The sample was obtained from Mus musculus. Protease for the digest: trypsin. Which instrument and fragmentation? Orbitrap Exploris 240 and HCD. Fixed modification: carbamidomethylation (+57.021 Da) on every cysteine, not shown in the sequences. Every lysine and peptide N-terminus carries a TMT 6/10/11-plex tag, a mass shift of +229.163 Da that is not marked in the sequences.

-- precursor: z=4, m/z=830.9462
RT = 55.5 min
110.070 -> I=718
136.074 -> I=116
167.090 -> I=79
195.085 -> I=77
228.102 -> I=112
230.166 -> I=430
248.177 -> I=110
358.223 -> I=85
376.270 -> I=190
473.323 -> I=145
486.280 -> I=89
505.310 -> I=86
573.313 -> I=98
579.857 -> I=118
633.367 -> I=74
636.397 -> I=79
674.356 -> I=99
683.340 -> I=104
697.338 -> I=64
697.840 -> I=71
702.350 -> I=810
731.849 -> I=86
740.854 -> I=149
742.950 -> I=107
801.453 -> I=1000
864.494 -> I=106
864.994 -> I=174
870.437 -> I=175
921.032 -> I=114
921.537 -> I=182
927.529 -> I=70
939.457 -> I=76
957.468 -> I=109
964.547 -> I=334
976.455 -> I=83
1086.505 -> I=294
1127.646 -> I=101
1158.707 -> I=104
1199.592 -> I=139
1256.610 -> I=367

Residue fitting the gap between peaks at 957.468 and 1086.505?
The two peaks differ by 129.037; this matches glutamate (E), residue mass 129.043.

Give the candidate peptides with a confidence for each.
QQSEPASELGHSLNENVLKPAQEK (99%)

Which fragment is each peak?
immonium H: 110.070
int GH-CO: 167.090
int GH: 195.085
cleaved tag: 230.166
b1+: 358.223
y1+: 376.270
b2+: 486.280
y2+: 505.310
b3+: 573.313
y6++: 579.857
y3+: 633.367
y7++: 636.397
a4+: 674.356
b11++: 697.338
b11++ isotope: 697.840
b4+: 702.350
b12-H2O++: 731.849
b12++: 740.854
y9++: 742.950
y5+: 801.453
y11++: 864.494
y11++ isotope: 864.994
b6+: 870.437
y12++: 921.032
y12++ isotope: 921.537
b7-H2O+: 939.457
b7+: 957.468
y13++: 964.547
b8+: 1086.505
y6+: 1158.707
b9+: 1199.592
b10+: 1256.610

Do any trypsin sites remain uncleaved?
Zero missed sites.

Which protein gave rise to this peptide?
ADP-ribosylation factor GTPase-activating protein 1 (Arfgap1, V9GXM1), residues 245 to 268.

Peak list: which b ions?
b1, b2, b3, b4, b6, b7, b8, b9, b10, b11 and b12.

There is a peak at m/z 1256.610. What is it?
The peak at m/z 1256.610 comes from b10+, that is, the first 10 residues (QQSEPASELG), charge 1+.